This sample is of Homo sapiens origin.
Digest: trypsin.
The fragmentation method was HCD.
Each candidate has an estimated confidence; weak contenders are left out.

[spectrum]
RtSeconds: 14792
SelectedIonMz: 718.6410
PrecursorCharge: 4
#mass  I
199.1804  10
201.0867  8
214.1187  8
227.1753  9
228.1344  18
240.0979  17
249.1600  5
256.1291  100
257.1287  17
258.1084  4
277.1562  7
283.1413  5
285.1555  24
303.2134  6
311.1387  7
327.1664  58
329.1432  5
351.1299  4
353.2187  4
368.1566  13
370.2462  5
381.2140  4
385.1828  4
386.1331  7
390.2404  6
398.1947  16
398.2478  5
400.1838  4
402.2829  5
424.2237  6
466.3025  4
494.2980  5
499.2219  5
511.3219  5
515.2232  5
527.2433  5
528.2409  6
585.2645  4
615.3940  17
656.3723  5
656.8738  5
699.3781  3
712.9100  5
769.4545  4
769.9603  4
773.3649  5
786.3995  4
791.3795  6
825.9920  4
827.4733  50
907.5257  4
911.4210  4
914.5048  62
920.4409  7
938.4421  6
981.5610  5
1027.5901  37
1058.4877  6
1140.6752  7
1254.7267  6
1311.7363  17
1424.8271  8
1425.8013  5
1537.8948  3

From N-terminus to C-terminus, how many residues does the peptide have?
26 residues in total.

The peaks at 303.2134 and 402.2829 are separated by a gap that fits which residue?
Difference 99.0695, in line with valine (V) (residue mass 99.0684).

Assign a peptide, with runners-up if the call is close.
{"[Acetyl]-AAAAAEQQQFYLLLGNLLSPDNVVRK": 0.99}

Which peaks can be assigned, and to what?
199.1804 = int. LL-CO; 201.0867 = int. AE; 214.1187 = int. NV; 227.1753 = int. LL; 228.1344 = a3; 240.0979 = int. EQ-H2O; 249.1600 = int. YL-CO; 256.1291 = b3; 258.1084 = int. EQ; 277.1562 = int. YL; 283.1413 = int. FY-CO; 285.1555 = int. LGN; 303.2134 = y2; 311.1387 = int. FY; 327.1664 = b4; 329.1432 = int. AEQ; 385.1828 = int. QQQ; 390.2404 = int. YLL; 400.1838 = int. AAEQ; 402.2829 = y3; 424.2237 = int. FYL; 527.2433 = b6; 615.3940 = y5; 656.3723 = y12 2+; 656.8738 = y12 2+ M+1; 712.9100 = y13 2+; 769.4545 = y14 2+; 769.9603 = y14 2+ M+1; 825.9920 = y15 2+; 827.4733 = y7; 907.5257 = y16 2+; 911.4210 = b9; 914.5048 = y8; 1027.5901 = y9; 1058.4877 = b10; 1140.6752 = y10; 1254.7267 = y11; 1311.7363 = y12; 1424.8271 = y13; 1537.8948 = y14

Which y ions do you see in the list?
y2, y3, y5, y7, y8, y9, y10, y11, y12, y13, y14, y15 and y16.

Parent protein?
Importin-5 (IPO5, O00410), residues 2 to 27.

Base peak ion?
The ion b3 gives the peak at m/z 256.1291; it corresponds to the first 3 residues (AAA), charge 1+.